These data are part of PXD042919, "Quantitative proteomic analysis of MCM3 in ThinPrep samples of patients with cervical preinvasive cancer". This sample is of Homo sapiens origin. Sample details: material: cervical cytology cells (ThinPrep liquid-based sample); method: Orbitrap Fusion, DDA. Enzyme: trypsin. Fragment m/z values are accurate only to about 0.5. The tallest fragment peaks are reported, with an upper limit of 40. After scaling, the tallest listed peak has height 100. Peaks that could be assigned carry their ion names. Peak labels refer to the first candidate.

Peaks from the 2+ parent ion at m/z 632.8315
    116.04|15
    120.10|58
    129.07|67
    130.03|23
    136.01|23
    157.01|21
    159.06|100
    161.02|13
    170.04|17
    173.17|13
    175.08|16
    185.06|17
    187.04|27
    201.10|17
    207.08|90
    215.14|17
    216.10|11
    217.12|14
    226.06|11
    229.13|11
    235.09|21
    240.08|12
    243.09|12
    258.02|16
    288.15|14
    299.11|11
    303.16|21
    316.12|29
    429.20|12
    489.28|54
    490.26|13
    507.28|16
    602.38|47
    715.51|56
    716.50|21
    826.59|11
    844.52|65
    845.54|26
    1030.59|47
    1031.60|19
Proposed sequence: none found
Precursor neutral mass: 1263.648 Da